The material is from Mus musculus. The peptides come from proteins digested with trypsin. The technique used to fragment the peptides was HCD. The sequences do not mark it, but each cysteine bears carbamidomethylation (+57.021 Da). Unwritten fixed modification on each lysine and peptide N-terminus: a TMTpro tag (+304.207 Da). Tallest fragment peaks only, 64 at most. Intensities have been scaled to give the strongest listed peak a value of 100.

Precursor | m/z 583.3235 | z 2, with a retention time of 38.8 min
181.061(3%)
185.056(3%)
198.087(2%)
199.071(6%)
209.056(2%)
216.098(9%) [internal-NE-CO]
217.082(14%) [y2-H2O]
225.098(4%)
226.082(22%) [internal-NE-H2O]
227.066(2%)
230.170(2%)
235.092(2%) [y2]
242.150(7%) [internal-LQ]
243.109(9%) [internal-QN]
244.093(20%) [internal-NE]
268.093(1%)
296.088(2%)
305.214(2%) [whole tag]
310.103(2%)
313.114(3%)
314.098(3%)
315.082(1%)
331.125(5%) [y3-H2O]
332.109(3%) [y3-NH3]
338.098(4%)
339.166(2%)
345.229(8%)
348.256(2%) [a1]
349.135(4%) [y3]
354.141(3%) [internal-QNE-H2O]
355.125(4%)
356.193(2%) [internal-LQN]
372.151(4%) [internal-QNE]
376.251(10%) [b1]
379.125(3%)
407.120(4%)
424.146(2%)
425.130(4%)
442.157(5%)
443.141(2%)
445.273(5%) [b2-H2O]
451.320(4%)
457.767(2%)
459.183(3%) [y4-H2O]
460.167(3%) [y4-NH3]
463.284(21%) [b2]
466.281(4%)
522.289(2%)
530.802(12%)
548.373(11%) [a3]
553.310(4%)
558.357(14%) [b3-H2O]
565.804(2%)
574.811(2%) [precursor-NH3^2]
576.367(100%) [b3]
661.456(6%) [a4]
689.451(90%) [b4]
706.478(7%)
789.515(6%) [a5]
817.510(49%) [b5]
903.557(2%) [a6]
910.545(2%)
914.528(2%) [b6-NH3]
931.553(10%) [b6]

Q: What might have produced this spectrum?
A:
#1 ASLLQNES [very strong, 99%]